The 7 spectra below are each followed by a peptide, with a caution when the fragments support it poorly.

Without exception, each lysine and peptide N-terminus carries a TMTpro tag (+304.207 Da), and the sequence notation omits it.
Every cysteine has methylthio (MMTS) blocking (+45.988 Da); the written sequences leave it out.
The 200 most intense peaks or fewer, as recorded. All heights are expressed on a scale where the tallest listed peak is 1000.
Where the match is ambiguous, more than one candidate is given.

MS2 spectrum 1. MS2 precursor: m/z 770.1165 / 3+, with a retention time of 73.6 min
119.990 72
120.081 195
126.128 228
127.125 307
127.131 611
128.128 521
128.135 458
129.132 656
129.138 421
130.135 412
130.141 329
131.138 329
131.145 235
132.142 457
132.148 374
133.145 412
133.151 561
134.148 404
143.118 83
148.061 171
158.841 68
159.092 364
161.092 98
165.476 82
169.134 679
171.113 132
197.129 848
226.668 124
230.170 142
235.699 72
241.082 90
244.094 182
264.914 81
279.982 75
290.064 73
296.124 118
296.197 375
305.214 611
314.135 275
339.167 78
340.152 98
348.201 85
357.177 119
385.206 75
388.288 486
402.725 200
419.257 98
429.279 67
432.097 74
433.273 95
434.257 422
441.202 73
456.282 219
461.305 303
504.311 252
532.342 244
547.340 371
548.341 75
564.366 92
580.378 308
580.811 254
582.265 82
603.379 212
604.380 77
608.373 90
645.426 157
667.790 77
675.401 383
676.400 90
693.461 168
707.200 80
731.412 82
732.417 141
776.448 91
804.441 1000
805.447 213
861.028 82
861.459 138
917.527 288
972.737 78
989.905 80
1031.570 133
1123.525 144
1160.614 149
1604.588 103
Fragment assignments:
120.08	F immonium
126.13	tag reporter
127.13	tag reporter
127.13	tag reporter
128.13	tag reporter
128.14	tag reporter
129.13	tag reporter
129.14	tag reporter
130.14	tag reporter
130.14	tag reporter
131.14	tag reporter
131.15	tag reporter
132.14	tag reporter
132.15	tag reporter
133.15	tag reporter
133.15	tag reporter
134.15	tag reporter
161.09	y2
296.20	internal-PVV
305.21	whole tag
339.17	internal-ELN-H2O
357.18	internal-ELN
434.26	b1
456.28	y5
547.34	b2
548.34	b2 iso1
675.40	b3
676.40	b3 iso1
693.46	internal-LFK
776.45	a4
804.44	b4
805.45	b4 iso1
917.53	b5
1031.57	b6
1160.61	b7
Best candidate: ELQELNELFKPVVAA, probability 99%

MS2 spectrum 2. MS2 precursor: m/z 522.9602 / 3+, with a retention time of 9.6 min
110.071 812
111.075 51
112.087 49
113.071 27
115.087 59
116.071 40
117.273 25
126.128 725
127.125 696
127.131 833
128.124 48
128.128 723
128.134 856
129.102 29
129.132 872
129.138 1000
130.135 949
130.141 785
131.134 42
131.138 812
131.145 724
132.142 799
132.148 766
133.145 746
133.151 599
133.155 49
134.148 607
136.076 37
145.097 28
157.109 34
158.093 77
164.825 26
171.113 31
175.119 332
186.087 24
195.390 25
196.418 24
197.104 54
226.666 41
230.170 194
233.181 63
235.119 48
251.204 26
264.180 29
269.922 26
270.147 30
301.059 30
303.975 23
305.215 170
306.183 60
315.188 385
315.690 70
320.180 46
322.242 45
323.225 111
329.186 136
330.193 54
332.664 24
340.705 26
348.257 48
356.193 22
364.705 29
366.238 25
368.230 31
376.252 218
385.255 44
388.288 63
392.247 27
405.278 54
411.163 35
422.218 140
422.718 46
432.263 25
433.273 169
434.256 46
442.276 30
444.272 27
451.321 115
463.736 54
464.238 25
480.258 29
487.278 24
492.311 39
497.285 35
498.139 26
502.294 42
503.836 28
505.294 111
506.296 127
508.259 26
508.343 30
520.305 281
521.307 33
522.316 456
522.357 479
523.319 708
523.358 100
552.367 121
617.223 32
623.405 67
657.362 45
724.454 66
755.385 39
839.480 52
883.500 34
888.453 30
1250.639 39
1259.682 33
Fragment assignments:
110.07	H immonium
111.08	H immonium iso1
126.13	tag reporter
127.13	tag reporter
127.13	tag reporter
128.12	tag reporter
128.13	tag reporter
128.13	tag reporter
129.13	tag reporter
129.14	tag reporter
130.14	tag reporter
130.14	tag reporter
131.13	tag reporter
131.14	tag reporter
131.15	tag reporter
132.14	tag reporter
132.15	tag reporter
133.15	tag reporter
133.15	tag reporter
133.16	tag reporter
134.15	tag reporter
305.22	whole tag
320.18	b3-H2O²⁺
329.19	b3²⁺
356.19	b4-NH3²⁺
364.71	b4²⁺
405.28	a1
411.16	internal-SHAD
422.22	b5²⁺
422.72	b5²⁺ iso1
433.27	b1
451.32	y1
463.74	b6-H2O²⁺
464.24	b6-H2O²⁺ iso1
492.31	a2
502.29	b2-H2O
508.26	b7²⁺
520.31	b2
521.31	b2 iso1
552.37	y2
623.41	y3
657.36	b3
724.45	y4
839.48	y5
Best candidate: QSHADTATK, probability 99%

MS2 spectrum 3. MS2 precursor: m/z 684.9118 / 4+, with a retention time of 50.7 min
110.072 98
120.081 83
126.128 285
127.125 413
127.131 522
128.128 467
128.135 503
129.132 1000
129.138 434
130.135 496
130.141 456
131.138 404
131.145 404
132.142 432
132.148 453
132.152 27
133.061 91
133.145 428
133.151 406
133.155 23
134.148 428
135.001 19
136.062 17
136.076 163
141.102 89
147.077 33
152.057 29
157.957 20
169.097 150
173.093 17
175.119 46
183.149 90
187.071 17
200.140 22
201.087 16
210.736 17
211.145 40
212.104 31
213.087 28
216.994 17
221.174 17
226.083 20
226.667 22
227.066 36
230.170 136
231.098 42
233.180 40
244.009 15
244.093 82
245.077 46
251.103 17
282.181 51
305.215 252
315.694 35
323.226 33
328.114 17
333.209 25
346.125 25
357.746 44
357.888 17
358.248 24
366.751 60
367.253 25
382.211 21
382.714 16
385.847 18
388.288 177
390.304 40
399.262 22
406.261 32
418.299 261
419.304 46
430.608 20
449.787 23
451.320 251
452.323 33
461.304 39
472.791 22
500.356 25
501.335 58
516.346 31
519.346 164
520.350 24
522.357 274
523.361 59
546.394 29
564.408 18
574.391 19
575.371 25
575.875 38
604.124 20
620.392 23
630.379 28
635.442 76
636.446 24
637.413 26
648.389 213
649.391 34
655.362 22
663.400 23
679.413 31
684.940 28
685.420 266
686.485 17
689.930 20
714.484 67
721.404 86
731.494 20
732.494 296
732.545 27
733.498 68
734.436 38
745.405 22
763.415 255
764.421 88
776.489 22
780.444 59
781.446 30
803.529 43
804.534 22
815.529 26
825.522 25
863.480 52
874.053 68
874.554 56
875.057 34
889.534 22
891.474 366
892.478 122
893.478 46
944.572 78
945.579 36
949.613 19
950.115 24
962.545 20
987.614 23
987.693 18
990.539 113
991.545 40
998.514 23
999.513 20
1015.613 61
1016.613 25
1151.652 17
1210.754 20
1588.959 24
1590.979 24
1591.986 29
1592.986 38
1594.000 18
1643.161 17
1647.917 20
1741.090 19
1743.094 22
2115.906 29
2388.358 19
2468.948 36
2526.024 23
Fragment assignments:
126.13	tag reporter
127.13	tag reporter
127.13	tag reporter
128.13	tag reporter
128.14	tag reporter
129.13	tag reporter
129.14	tag reporter
130.14	tag reporter
130.14	tag reporter
131.14	tag reporter
131.15	tag reporter
132.14	tag reporter
132.15	tag reporter
132.15	tag reporter
133.15	tag reporter
133.15	tag reporter
133.16	tag reporter
134.15	tag reporter
141.10	internal-PA-CO
169.10	internal-PA
173.09	internal-EA-CO
183.15	internal-PL-CO
201.09	internal-EA
211.15	internal-PL
213.09	internal-TE-H2O
227.07	internal-ED-H2O
231.10	internal-TE
244.09	internal-DQ
245.08	internal-ED
282.18	internal-PAL
305.22	whole tag
328.11	internal-TED-H2O
346.13	internal-TED
366.75	y4²⁺
367.25	y4²⁺ iso1
390.30	a1
418.30	b1
419.30	b1 iso1
451.32	y1
452.32	y1 iso1
501.34	b2-H2O
519.35	b2
520.35	b2 iso1
522.36	y2
523.36	y2 iso1
546.39	internal-LK
620.39	a3
630.38	b3-H2O
635.44	y3
636.45	y3 iso1
648.39	b3
649.39	b3 iso1
663.40	internal-KTE
714.48	y4-H2O
732.49	y4
733.50	y4 iso1
734.44	internal-KTEA
745.41	b4-H2O
763.42	b4
764.42	b4 iso1
776.49	internal-LKTE
803.53	y5
804.53	y5 iso1
815.53	internal-PALKT
825.52	y10²⁺
863.48	a5
874.05	y11²⁺
874.55	y11²⁺ iso1
875.06	y11²⁺ iso2
891.47	b5
892.48	b5 iso1
893.48	b5 iso2
944.57	internal-PALKTE
945.58	internal-PALKTE iso1
962.55	a6
987.61	y13²⁺
990.54	b6
991.55	b6 iso1
1015.61	y7-H2O
1016.61	y7-H2O iso1
1151.65	y16-NH3²⁺
Best candidate: LTEDQVPALKTEAPLAK, probability 99%

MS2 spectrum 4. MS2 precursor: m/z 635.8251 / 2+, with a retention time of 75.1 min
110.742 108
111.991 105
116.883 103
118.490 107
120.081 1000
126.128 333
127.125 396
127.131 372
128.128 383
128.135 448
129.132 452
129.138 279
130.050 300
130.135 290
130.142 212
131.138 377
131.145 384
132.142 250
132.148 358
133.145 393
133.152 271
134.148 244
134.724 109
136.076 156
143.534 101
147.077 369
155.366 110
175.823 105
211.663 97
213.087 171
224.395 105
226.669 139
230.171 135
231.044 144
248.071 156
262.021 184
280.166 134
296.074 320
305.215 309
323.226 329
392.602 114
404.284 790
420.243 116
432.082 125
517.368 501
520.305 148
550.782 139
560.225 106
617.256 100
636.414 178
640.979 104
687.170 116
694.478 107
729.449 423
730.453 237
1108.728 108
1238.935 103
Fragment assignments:
120.08	F immonium
126.13	tag reporter
127.13	tag reporter
127.13	tag reporter
128.13	tag reporter
128.14	tag reporter
129.13	tag reporter
129.14	tag reporter
130.14	tag reporter
130.14	tag reporter
131.14	tag reporter
131.15	tag reporter
132.14	tag reporter
132.15	tag reporter
133.15	tag reporter
133.15	tag reporter
134.15	tag reporter
147.08	y1
213.09	internal-PD
296.07	y2
305.22	whole tag
404.28	b1
517.37	b2
729.45	b4
730.45	b4 iso1
Best candidate: VIPDFVCQ, probability 98%

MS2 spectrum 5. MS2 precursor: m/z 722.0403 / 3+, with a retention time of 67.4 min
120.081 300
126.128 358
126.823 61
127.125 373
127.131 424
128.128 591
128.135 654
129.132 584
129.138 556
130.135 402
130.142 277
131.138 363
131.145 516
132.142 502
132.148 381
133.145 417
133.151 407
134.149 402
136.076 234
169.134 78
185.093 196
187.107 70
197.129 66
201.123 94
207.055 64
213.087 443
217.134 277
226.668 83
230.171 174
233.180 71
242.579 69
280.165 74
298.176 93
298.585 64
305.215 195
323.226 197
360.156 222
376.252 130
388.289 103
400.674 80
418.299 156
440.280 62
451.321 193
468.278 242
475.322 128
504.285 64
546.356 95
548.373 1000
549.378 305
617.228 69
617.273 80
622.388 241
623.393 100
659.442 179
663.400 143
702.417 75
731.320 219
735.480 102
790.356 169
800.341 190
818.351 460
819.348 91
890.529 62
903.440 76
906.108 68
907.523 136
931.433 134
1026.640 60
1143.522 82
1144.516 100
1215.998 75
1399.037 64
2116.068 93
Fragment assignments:
120.08	F immonium
126.13	tag reporter
127.13	tag reporter
127.13	tag reporter
128.13	tag reporter
128.14	tag reporter
129.13	tag reporter
129.14	tag reporter
130.14	tag reporter
130.14	tag reporter
131.14	tag reporter
131.15	tag reporter
132.14	tag reporter
132.15	tag reporter
133.15	tag reporter
133.15	tag reporter
134.15	tag reporter
136.08	Y immonium
185.09	internal-PD-CO
201.12	internal-SL
213.09	internal-PD
280.17	internal-SLP-H2O
298.18	internal-SLP
305.22	whole tag
360.16	internal-PFD
440.28	a1
451.32	y1
468.28	b1
548.37	y2
549.38	y2 iso1
617.27	b2
663.40	y3
731.32	b3
790.36	a4
800.34	b4-H2O
818.35	b4
819.35	b4 iso1
903.44	a5
907.52	y5
931.43	b5
1143.52	b7
1144.52	b7 iso1
Best candidate: YCNSLPDIPFDPK selected as M+1, probability 99%

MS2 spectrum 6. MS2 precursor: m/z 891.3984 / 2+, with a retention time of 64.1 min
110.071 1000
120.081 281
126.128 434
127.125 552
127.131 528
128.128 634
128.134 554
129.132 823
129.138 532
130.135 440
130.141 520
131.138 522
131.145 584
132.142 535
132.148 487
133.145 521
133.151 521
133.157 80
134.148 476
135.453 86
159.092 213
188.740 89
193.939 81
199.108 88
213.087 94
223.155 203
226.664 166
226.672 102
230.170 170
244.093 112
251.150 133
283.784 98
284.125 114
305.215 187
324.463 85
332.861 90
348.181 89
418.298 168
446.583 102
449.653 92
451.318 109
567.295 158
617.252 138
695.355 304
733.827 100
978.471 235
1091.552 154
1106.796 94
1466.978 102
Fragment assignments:
110.07	H immonium
126.13	tag reporter
127.13	tag reporter
127.13	tag reporter
128.13	tag reporter
128.13	tag reporter
129.13	tag reporter
129.14	tag reporter
130.14	tag reporter
130.14	tag reporter
131.14	tag reporter
131.15	tag reporter
132.14	tag reporter
132.15	tag reporter
133.15	tag reporter
133.15	tag reporter
133.16	tag reporter
134.15	tag reporter
284.13	internal-PEG
305.22	whole tag
418.30	b1
567.30	b2
695.36	b3
978.47	b6
1091.55	b7
Best candidate: LCQPEGIHICDGT, probability 70%

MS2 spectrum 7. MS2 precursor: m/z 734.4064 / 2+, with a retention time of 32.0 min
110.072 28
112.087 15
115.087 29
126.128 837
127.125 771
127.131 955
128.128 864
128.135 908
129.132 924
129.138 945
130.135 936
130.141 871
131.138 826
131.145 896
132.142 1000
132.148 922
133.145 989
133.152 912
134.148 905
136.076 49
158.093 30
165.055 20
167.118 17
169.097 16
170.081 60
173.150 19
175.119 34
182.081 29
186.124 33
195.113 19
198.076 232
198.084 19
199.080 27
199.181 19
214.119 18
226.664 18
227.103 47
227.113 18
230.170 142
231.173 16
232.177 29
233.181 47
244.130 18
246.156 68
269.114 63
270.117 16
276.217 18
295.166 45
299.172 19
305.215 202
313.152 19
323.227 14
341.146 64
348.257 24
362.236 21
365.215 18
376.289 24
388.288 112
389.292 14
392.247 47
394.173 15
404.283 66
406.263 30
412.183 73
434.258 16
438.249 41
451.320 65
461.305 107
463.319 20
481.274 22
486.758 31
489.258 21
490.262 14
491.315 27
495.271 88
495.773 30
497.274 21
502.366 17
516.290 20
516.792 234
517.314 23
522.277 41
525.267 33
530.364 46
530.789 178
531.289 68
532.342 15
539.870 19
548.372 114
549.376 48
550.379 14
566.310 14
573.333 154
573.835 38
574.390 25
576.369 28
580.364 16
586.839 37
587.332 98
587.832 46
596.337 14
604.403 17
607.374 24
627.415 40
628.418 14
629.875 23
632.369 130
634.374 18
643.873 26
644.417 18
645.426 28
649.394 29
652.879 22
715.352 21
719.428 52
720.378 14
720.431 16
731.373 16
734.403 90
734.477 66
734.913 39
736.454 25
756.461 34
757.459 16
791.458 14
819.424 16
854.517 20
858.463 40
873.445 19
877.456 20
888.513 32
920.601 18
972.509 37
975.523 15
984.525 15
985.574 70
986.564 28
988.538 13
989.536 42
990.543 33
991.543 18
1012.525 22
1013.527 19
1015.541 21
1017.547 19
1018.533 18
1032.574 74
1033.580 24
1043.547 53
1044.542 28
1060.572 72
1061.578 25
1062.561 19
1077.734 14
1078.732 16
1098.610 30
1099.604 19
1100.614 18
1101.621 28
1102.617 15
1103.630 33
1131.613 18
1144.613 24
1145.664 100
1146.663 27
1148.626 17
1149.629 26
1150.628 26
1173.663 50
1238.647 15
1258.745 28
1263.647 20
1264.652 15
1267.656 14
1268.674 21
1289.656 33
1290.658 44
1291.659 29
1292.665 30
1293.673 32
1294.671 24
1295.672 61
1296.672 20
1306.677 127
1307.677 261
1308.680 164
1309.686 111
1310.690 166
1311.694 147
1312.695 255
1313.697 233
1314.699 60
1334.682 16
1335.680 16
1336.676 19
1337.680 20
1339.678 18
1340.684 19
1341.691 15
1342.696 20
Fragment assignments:
112.09	R-NH3 immonium
126.13	tag reporter
127.13	tag reporter
127.13	tag reporter
128.13	tag reporter
128.14	tag reporter
129.13	tag reporter
129.14	tag reporter
130.14	tag reporter
130.14	tag reporter
131.14	tag reporter
131.15	tag reporter
132.14	tag reporter
132.15	tag reporter
133.15	tag reporter
133.15	tag reporter
134.15	tag reporter
136.08	Y immonium
182.08	y1
295.17	y2
299.17	internal-NAI
305.22	whole tag
341.15	internal-PEN
406.26	b1
412.18	internal-PENA
438.25	b5²⁺
486.76	b6-NH3²⁺
495.27	b6²⁺
495.77	b6²⁺ iso1
522.28	b7-NH3²⁺
525.27	internal-PENAI
530.79	b7²⁺
531.29	b7²⁺ iso1
587.33	b8²⁺
587.83	b8²⁺ iso1
632.37	b3-NH3
643.87	b9²⁺
649.39	b3
819.42	y7
858.46	b5-NH3
972.51	b6-NH3
975.52	y8
989.54	b6
990.54	b6 iso1
991.54	b6 iso2
1032.57	a7
1033.58	a7 iso1
1043.55	b7-NH3
1044.54	b7-NH3 iso1
1060.57	b7
1061.58	b7 iso1
1062.56	y9
1145.66	a8
1146.66	a8 iso1
1173.66	b8
Best candidate: TSRPENAIIY, probability 99%

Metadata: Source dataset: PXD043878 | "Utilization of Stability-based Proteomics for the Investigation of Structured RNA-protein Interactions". Sample from Homo sapiens. Sample conditions: strain: LNCaP; material: nuclear lysate. Cleavage enzyme: trypsin. MS/MS on Orbitrap Exploris 480, fragmentation by HCD.